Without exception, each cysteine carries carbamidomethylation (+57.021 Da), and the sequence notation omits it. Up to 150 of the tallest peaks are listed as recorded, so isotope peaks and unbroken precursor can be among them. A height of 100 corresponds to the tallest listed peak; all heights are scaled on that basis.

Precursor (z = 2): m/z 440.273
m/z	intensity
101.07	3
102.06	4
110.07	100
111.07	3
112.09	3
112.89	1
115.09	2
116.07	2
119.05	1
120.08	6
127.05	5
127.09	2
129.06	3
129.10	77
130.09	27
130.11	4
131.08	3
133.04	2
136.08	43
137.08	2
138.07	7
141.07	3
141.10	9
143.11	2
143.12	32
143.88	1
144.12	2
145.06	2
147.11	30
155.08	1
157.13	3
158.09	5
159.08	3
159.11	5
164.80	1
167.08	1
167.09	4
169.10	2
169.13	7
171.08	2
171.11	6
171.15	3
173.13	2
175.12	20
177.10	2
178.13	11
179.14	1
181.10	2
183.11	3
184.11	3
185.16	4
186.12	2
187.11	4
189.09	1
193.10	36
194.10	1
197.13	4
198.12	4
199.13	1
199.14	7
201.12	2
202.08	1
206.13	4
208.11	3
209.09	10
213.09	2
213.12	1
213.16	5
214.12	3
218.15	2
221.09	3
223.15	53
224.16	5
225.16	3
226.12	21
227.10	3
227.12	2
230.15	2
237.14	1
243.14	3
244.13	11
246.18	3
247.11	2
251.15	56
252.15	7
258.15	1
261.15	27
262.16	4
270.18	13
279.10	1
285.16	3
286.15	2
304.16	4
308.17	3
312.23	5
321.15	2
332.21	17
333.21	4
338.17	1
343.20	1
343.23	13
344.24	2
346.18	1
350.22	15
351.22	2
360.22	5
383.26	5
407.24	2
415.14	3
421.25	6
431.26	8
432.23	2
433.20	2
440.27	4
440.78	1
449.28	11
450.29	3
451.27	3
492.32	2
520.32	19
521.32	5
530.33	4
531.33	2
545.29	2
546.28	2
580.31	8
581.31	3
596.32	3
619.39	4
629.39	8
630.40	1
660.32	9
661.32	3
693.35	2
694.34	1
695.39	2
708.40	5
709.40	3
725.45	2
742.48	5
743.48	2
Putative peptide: HIVVAVNK (confidence 65%); HLVVAVNK (confidence 30%)
Labelled peaks (best match): 110.07 [imm. H] | 129.10 [y1-H2O] | 251.15 [b2] | 223.15 [a2] | 143.12 [internal VA-CO] | 147.11 [y1] | 261.15 [y2] | 130.09 [y1-NH3] | 520.32 [b5] | 332.21 [b3-H2O] | 350.22 [b3] | 270.18 [internal VVA] | 449.28 [b4] | 244.13 [y2-NH3] | 629.39 [y6] | 431.26 [y4] | 199.14 [internal VV] | 252.15 [b2 iso1] | 171.11 [internal VA] | 224.16 [a2 iso1] | 383.26 [internal IVVA] | 213.16 [internal IV] | 521.32 [b5 iso1] | 312.23 [internal IVV] | 742.48 [y7] | 360.22 [y3] | 530.33 [y5] | 185.16 [internal IV-CO] | 333.21 [b3-H2O iso1] | 130.11 [y1-H2O iso1] | 619.39 [b6] | 440.27 [prec++] | 262.16 [y2 iso1] | 111.07 [imm. H iso1] | 214.12 [internal VN] | 243.14 [y2-H2O] | 171.15 [internal VV-CO] | 285.16 [internal AVN] | 450.29 [b4 iso1] | 492.32 [a5] | 351.22 [b3 iso1] | 186.12 [internal VN-CO] | 144.12 [internal VA-CO iso1] | 743.48 [y7 iso1] | 531.33 [y5 iso1] | 725.45 [y7-NH3] | 630.40 [y6 iso1] | 343.20 [y3-NH3]

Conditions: Proteolytic enzyme: trypsin. The instrument was Q Exactive HF, and the fragmentation method was HCD.